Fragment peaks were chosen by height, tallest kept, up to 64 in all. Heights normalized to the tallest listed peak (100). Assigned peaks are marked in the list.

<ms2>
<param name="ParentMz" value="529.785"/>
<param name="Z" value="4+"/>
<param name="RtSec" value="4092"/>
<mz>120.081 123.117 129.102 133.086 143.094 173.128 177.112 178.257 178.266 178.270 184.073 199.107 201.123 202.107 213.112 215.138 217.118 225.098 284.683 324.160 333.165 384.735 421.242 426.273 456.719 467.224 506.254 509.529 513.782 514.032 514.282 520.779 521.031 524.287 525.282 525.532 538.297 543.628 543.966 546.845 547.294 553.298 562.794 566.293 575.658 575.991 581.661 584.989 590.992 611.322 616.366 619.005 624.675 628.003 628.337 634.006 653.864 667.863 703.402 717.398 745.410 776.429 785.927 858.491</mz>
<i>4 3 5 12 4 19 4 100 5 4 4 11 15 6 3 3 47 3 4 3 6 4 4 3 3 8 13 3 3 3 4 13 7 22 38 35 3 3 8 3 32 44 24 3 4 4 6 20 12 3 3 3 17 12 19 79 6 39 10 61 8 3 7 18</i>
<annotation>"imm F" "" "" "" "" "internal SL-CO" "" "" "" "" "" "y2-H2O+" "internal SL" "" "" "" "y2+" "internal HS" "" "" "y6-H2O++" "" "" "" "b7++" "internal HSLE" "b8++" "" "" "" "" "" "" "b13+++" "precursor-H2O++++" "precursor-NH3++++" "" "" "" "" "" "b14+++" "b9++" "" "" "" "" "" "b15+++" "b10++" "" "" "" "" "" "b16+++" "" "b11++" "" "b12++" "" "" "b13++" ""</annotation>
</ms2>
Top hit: SRDRFSYVLPLVHSLEPT 0.99
Modifications: none
Elemental formula: C96H150N26O28
Calculated mass: 2115.1113 Da
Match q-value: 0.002
Species: Homo sapiens
Residues whose order the peaks leave open: S1-Y7, P17-T18

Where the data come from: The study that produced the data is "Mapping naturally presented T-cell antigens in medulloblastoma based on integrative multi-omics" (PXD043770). This sample is of Homo sapiens origin. Sample details: material: brain tumor tissue; clinical group: medulloblastoma; extract: HLA class II immunoprecipitation (Tü39 and L243). Digestion protocol: none (no protease). Spectra were recorded on Orbitrap Fusion Lumos using HCD fragmentation.